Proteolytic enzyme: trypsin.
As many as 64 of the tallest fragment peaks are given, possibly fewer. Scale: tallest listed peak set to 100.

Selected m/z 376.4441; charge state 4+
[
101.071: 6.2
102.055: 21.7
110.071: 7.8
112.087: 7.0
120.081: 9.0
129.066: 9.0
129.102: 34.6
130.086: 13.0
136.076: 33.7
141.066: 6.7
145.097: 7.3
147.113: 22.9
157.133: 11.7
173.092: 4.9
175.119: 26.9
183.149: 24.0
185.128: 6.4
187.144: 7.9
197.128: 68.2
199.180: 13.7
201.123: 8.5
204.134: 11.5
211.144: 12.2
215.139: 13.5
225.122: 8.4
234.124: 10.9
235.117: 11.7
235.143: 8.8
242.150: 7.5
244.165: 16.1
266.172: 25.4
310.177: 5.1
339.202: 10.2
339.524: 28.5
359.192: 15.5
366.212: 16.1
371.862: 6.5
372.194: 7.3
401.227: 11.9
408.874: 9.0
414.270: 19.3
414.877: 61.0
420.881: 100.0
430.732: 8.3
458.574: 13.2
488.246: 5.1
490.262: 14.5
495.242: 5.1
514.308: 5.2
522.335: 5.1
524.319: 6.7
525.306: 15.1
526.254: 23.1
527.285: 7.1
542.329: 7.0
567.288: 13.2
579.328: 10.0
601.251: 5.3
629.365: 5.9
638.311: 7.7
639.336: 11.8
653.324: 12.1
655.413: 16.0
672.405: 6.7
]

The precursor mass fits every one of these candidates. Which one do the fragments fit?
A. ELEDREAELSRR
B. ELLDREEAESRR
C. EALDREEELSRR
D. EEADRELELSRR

A, i.e. ELEDREAELSRR. Count of matched b and y ions: 7 for A, 3 for B, 3 for C and 4 for D.

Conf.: confident, 99%
Ions assigned: y1 = 175.119, y4²⁺ = 266.172, y6²⁺ = 366.212, y7²⁺ = 430.732, y8³⁺ = 339.524, y10³⁺ = 420.881, y11³⁺ = 458.574, y3-NH3 = 401.227, y4-NH3 = 514.308, b2-H2O = 225.122, a1 = 102.055, a2 = 215.139, imm R-NH3 = 112.087